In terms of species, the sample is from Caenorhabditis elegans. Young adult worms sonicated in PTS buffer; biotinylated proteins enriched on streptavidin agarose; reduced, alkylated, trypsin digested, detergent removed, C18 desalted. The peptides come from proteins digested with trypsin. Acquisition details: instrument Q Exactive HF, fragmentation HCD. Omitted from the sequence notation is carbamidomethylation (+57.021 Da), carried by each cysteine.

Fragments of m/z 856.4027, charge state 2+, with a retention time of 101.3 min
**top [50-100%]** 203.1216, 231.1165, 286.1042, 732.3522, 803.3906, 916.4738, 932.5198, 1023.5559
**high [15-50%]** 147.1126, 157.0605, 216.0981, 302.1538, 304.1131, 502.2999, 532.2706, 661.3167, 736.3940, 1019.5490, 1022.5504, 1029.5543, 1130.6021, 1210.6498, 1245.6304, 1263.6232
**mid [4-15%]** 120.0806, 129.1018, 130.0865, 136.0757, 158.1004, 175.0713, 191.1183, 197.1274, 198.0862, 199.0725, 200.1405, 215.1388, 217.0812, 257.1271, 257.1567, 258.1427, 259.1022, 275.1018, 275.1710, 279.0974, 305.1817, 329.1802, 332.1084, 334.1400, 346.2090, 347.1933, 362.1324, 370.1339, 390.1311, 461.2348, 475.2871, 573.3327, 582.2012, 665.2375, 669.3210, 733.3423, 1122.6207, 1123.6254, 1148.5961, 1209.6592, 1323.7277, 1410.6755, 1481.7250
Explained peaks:
  129.1018 y1-H2O
  130.0865 y1-NH3
  136.0757 immonium Y
  147.1126 y1
  157.0605 b2-H2O
  175.0713 b2
  197.1274 internal TL-H2O
  199.0725 internal SE-H2O
  215.1388 internal TL
  217.0812 internal SE
  258.1427 y2-H2O
  279.0974 internal YD
  286.1042 b3-H2O
  304.1131 b3
  329.1802 y3-H2O
  347.1933 y3
  461.2348 y4
  532.2706 y5
  582.2012 b5
  661.3167 y6
  665.2375 b6-H2O
  732.3522 y7
  803.3906 y8
  916.4738 y9
  1029.5543 y10
  1130.6021 y11
  1245.6304 y12
Top candidate: SSEYDTLLAAEANAEK
Match confidence: 99%
Monoisotopic mass: 1710.7948 Da
Intensity explained: 45%
Cleavages seen: 13 of 15
Protein: Staphylococcal nuclease domain-containing protein 1 (tsn-1, Q19328)
Protein's organism: Caenorhabditis elegans
Observed mass: 1710.791 Da
Order taken from the database: A14-E15
Likely also present: MVAFDESPVYAGVAQK [z=2] - b2 231.1165, y2 275.1710, b3 302.1538, y3 346.2090, y5 502.2999, y6 573.3327, y7 736.3940, y9 932.5198, y10 1019.5490, y11 1148.5961, y12 1263.6232, y14 1481.7250